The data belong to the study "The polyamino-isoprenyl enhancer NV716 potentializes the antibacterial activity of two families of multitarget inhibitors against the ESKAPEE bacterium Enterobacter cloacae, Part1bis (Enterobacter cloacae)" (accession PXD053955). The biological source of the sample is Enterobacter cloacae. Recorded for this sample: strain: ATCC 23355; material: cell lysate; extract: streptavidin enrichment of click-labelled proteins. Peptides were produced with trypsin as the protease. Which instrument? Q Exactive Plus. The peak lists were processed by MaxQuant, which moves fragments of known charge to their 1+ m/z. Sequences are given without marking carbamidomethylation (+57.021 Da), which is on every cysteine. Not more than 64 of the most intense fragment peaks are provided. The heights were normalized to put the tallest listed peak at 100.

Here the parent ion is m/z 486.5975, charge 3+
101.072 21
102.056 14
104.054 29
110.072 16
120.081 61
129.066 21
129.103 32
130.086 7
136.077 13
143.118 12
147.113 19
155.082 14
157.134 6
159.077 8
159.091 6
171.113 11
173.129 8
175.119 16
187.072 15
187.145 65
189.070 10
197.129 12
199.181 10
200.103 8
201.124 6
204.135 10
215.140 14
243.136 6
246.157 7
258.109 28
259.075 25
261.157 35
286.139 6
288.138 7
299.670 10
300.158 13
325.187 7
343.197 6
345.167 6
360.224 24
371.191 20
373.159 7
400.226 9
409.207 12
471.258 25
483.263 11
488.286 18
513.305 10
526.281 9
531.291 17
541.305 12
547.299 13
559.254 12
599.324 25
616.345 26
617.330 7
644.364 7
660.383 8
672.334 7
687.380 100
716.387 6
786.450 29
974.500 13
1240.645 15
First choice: AGELIGMVAQQVGGK
Assignment confidence: 0.99
Other contenders: none
Calculated mass: 1456.7708 Da; Precursor error: -0.1 ppm; Share of listed intensity explained: 60%; Backbone bonds with an ion: 13 of 14; Measured neutral mass: 1456.771 Da
Peak labels:
mz,ion
101.07,a2
102.06,imm E
104.05,imm M
129.07,b2
129.10,y1-H2O
130.09,y1-NH3
143.12,int. IG-CO
147.11,y1
159.08,int. GE-CO
171.11,int. IG
187.07,int. GE
189.07,int. GM
200.10,int. AQ
204.14,y2
215.14,int. EL-CO
243.14,int. EL
258.11,b3
261.16,y3
288.14,int. GMV
300.16,y6-NH3^2
343.20,y4-NH3
360.22,y4
371.19,b4
471.26,y5-NH3
488.29,y5
513.31,a6
541.31,b6
599.32,y6-NH3
616.35,y6
672.33,b7
687.38,y7
786.45,y8
974.50,y10